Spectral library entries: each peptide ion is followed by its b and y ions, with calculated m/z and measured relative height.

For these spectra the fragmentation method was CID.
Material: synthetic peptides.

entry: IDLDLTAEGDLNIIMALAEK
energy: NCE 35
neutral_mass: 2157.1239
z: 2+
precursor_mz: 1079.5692
mz_values: [347.193, 457.229, 460.277, 531.314, 558.328, 570.313, 615.842, 644.352, 662.354, 671.361, 708.874, 742.398, 744.392, 775.438, 794.916, 851.458, 871.441, 888.522, 908.972, 928.462, 965.514, 1002.565, 1023.027, 1043.489, 1115.649, 1156.573, 1230.676, 1270.616, 1287.698, 1383.700, 1416.740, 1487.777, 1496.784, 1588.825, 1627.825, 1698.862, 1701.909, 1811.946, 1816.936]
intensity_values: [12.5, 10.4, 6.2, 8.3, 8.3, 9.4, 4.2, 5.2, 21.9, 7.3, 4.2, 16.7, 7.3, 33.3, 7.3, 10.4, 25.0, 13.5, 6.2, 12.5, 10.4, 28.1, 11.5, 30.2, 17.7, 9.4, 30.2, 6.2, 100.0, 14.6, 61.5, 39.6, 11.5, 31.2, 8.3, 6.2, 7.3, 9.4, 5.2]
assignment: ["y3", "b4", "y4", "y5", "y10^2", "b5", "y11^2", "y12^2", "y6", "b6", "y13^2", "b7", "y14^2", "y7", "y15^2", "y16^2", "b8", "y8", "y17^2", "b9", "y18^2", "y9", "y19^2", "b10", "y10", "b11", "y11", "b12", "y12", "b13", "y13", "y14", "b14", "y15", "b15", "b16", "y16", "b17", "y17"]

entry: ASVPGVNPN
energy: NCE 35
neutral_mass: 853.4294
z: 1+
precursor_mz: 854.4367
mz_values: [344.156, 511.287, 597.299, 625.330, 696.367, 722.383]
intensity_values: [5.0, 2.0, 100.0, 20.0, 6.0, 2.0]
assignment: ["y3", "b6", "y6", "b7", "y7", "b8"]

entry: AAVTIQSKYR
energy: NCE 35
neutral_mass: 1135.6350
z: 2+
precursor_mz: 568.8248
mz_values: [175.119, 242.150, 338.182, 341.188, 343.198, 397.730, 448.253, 456.282, 466.277, 497.788, 533.306, 553.309, 584.340, 671.372, 681.368, 794.452, 799.467, 895.500, 962.531, 994.568]
intensity_values: [4.0, 8.0, 23.0, 3.0, 15.0, 11.0, 73.0, 6.0, 11.0, 100.0, 28.0, 48.0, 3.0, 3.0, 92.0, 48.0, 5.0, 64.0, 10.0, 10.0]
assignment: ["y1", "b3", "y2", "y5^2", "b4", "y6^2", "y7^2", "b5", "y3", "y8^2", "y9^2", "y4", "b6", "b7", "y5", "y6", "b8", "y7", "b9", "y8"]

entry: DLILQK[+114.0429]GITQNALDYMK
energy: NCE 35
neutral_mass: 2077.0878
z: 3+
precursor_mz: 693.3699
mz_values: [229.118, 278.153, 278.625, 342.202, 413.245, 427.707, 441.217, 441.756, 455.286, 491.737, 498.298, 542.261, 548.822, 556.244, 583.345, 598.803, 612.851, 627.313, 669.328, 705.391, 740.365, 748.382, 761.933, 812.412, 819.446, 825.483, 854.408, 868.954, 882.504, 900.978, 925.496, 966.498, 982.038, 982.466, 995.588, 1083.514, 1096.636]
intensity_values: [17.0, 2.0, 1.0, 28.0, 4.0, 2.0, 7.0, 2.0, 13.0, 5.0, 2.0, 35.0, 6.0, 16.0, 8.0, 11.0, 11.0, 34.0, 37.0, 6.0, 16.0, 25.0, 4.0, 33.0, 6.0, 15.0, 23.0, 100.0, 8.0, 8.0, 43.0, 11.0, 1.0, 9.0, 12.0, 10.0, 4.0]
assignment: ["b2", "y2", "y4^2", "b3", "b6^2", "y7^2", "y3", "b7^2", "b4", "y8^2", "b8^2", "y9^2", "b9^2", "y4", "b5", "y10^2", "b10^2", "y11^2", "y5", "b12^2", "y6", "y12^2", "b13^2", "y13^2", "b14^2", "b6", "y7", "y14^2", "b7", "b15^2", "y15^2", "b16^2", "y16^2", "y8", "b8", "y9", "b9"]

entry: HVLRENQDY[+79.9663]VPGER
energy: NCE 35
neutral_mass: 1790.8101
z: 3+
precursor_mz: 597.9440
mz_values: [175.119, 229.622, 237.135, 304.162, 318.185, 350.219, 361.183, 375.206, 400.671, 439.236, 458.236, 496.749, 506.320, 522.213, 557.304, 579.235, 618.264, 635.362, 667.798, 716.324, 721.807, 744.835, 749.405, 778.349, 800.334, 809.357, 827.883, 877.464, 915.361, 992.491, 1334.589]
intensity_values: [2.0, 1.0, 10.0, 4.0, 3.0, 3.0, 5.0, 6.0, 4.0, 6.0, 26.0, 24.0, 6.0, 3.0, 13.0, 38.0, 25.0, 1.0, 10.0, 2.0, 8.0, 5.0, 2.0, 100.0, 9.0, 5.0, 33.0, 2.0, 4.0, 1.0, 2.0]
assignment: ["y1", "y4^2", "b2", "y2", "b5^2", "b3", "y3", "b6^2", "y6^2", "b7^2", "y4", "b8^2", "b4", "y8^2", "y5", "y9^2", "b9^2", "b5", "b10^2", "b11^2", "y11^2", "b12^2", "b6", "y12^2", "y6", "b13^2", "y13^2", "b7", "y7", "b8", "b10"]

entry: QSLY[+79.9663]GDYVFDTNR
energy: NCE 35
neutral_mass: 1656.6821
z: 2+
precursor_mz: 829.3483
mz_values: [289.162, 329.182, 376.190, 390.210, 457.722, 505.237, 515.235, 572.212, 629.233, 652.305, 665.261, 721.803, 744.260, 751.373, 765.319, 907.323, 914.437, 1006.392, 1029.464, 1086.485, 1153.460, 1268.487, 1329.515, 1442.599, 1483.578, 1529.631]
intensity_values: [3.0, 3.0, 2.0, 18.0, 1.0, 46.0, 2.0, 3.0, 4.0, 100.0, 16.0, 14.0, 12.0, 38.0, 11.0, 3.0, 24.0, 9.0, 9.0, 26.0, 7.0, 5.0, 9.0, 2.0, 2.0, 1.0]
assignment: ["y2", "b3", "y6^2", "y3", "y7^2", "y4", "y8^2", "b4", "b5", "y5", "y10^2", "y11^2", "b6", "y6", "y12^2", "b7", "y7", "b8", "y8", "y9", "b9", "b10", "y10", "y11", "b12", "y12"]

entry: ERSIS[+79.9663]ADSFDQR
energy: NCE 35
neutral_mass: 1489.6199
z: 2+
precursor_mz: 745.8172
mz_values: [286.151, 303.178, 373.183, 384.170, 418.204, 486.267, 503.187, 537.219, 559.729, 565.273, 603.245, 652.305, 653.265, 658.761, 681.296, 724.303, 767.332, 838.369, 839.329, 926.362, 1005.367, 1073.430, 1118.451, 1188.457, 1205.483, 1316.516]
intensity_values: [11.0, 100.0, 4.0, 2.0, 4.0, 9.0, 8.0, 13.0, 3.0, 6.0, 4.0, 77.0, 23.0, 7.0, 12.0, 17.0, 9.0, 15.0, 20.0, 2.0, 8.0, 13.0, 1.0, 31.0, 8.0, 1.0]
assignment: ["b2", "y2", "b3", "y6^2", "y3", "b4", "y8^2", "b9^2", "y9^2", "y4", "y10^2", "y5", "b5", "b11^2", "y11^2", "b6", "y6", "y7", "b7", "b8", "y8", "b9", "y9", "b10", "y10", "b11"]

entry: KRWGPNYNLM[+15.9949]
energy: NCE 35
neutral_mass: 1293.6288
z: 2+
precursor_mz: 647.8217
mz_values: [279.137, 285.203, 313.182, 370.204, 393.180, 451.735, 471.283, 508.757, 528.304, 556.244, 565.299, 583.774, 625.357, 739.400, 767.339, 824.361, 902.463, 1010.440, 1016.506, 1129.590, 1166.541]
intensity_values: [22.2, 14.8, 100.0, 3.7, 7.4, 7.4, 7.4, 25.9, 14.8, 29.6, 92.6, 62.9, 25.9, 18.5, 11.1, 7.4, 22.2, 14.8, 22.2, 48.1, 7.4]
assignment: ["y2", "b2", "b5^2", "b6^2", "y3", "b7^2", "b3", "b8^2", "b4", "y4", "b9^2", "y9^2", "b5", "b6", "y6", "y7", "b7", "y8", "b8", "b9", "y9"]

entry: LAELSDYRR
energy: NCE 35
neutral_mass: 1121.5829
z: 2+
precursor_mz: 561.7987
mz_values: [175.119, 185.128, 305.159, 314.171, 331.220, 348.675, 405.217, 427.255, 469.738, 474.743, 494.283, 505.257, 514.287, 609.310, 629.314, 696.342, 792.377, 809.426, 938.469, 948.479]
intensity_values: [21.0, 19.0, 2.0, 37.0, 11.0, 8.0, 69.0, 17.0, 33.0, 1.0, 100.0, 33.0, 4.0, 9.0, 19.0, 13.0, 26.0, 6.0, 3.0, 34.0]
assignment: ["y1", "b2", "y4^2", "b3", "y2", "y5^2", "y6^2", "b4", "y7^2", "b8^2", "y3", "y8^2", "b5", "y4", "b6", "y5", "b7", "y6", "y7", "b8"]

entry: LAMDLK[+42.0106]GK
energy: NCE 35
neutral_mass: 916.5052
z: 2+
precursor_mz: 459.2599
mz_values: [185.128, 204.134, 316.169, 367.199, 374.240, 431.196, 487.324, 544.280, 602.351, 714.385, 733.391, 771.407, 804.428]
intensity_values: [25.0, 5.0, 3.0, 17.0, 7.0, 7.0, 8.0, 3.0, 26.0, 6.0, 100.0, 1.0, 13.0]
assignment: ["b2", "y2", "b3", "y6^2", "y3", "b4", "y4", "b5", "y5", "b6", "y6", "b7", "y7"]

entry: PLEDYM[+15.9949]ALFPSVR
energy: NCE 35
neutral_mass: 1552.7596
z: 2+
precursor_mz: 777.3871
mz_values: [340.187, 361.219, 455.214, 458.272, 605.341, 607.797, 618.277, 718.425, 728.861, 765.312, 789.462, 836.349, 936.497, 949.434, 1096.502, 1099.560, 1193.555, 1214.587, 1280.587, 1343.630, 1379.655, 1456.714]
intensity_values: [6.0, 2.0, 15.0, 100.0, 74.0, 1.0, 8.0, 17.0, 2.0, 7.0, 21.0, 10.0, 16.0, 30.0, 41.0, 15.0, 1.0, 13.0, 2.0, 16.0, 3.0, 1.0]
assignment: ["b3", "y3", "b4", "y4", "y5", "y10^2", "b5", "y6", "y12^2", "b6", "y7", "b7", "y8", "b8", "b9", "y9", "b10", "y10", "b11", "y11", "b12", "y12"]

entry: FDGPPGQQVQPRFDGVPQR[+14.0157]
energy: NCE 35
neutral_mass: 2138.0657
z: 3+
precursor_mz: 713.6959
mz_values: [263.103, 317.193, 320.124, 417.177, 494.770, 514.230, 543.296, 570.336, 571.251, 607.325, 654.328, 656.860, 685.363, 699.310, 720.889, 784.918, 785.376, 813.887, 827.368, 832.431, 861.955, 863.421, 910.482, 911.947, 926.437, 938.992, 975.977, 996.506, 1054.495]
intensity_values: [1.0, 1.0, 1.0, 2.0, 2.0, 2.0, 27.0, 3.0, 3.0, 100.0, 1.0, 19.0, 7.0, 5.0, 11.0, 8.0, 6.0, 24.0, 2.0, 1.0, 80.0, 4.0, 7.0, 6.0, 3.0, 9.0, 2.0, 4.0, 4.0]
assignment: ["b2", "y2", "b3", "b4", "y8^2", "b5", "y9^2", "y5", "b6", "y10^2", "b12^2", "y11^2", "y6", "b7", "y12^2", "y13^2", "b14^2", "b15^2", "b8", "y7", "y15^2", "b16^2", "y16^2", "b17^2", "b9", "y17^2", "b18^2", "y18^2", "b10"]

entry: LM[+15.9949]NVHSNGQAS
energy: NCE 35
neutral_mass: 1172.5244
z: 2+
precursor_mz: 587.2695
mz_values: [362.167, 375.170, 406.690, 435.200, 474.238, 499.230, 534.748, 563.242, 611.297, 698.329, 700.301, 799.369, 812.372, 869.393, 913.412, 997.452]
intensity_values: [2.0, 1.0, 1.0, 1.0, 4.0, 58.0, 100.0, 8.0, 6.0, 2.0, 4.0, 2.0, 5.0, 5.0, 8.0, 11.0]
assignment: ["y4", "b3", "b7^2", "b8^2", "b4", "b9^2", "b10^2", "y6", "b5", "b6", "y7", "y8", "b7", "b8", "y9", "b9"]

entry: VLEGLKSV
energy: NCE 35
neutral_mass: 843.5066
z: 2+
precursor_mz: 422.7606
mz_values: [205.118, 213.160, 316.684, 333.213, 342.202, 364.221, 373.226, 399.224, 446.297, 503.319, 512.308, 632.361, 640.403, 727.435, 745.445]
intensity_values: [6.0, 44.0, 2.0, 7.0, 11.0, 11.0, 7.0, 6.0, 3.0, 32.0, 6.0, 100.0, 6.0, 13.0, 5.0]
assignment: ["y2", "b2", "y6^2", "y3", "b3", "b7^2", "y7^2", "b4", "y4", "y5", "b5", "y6", "b6", "b7", "y7"]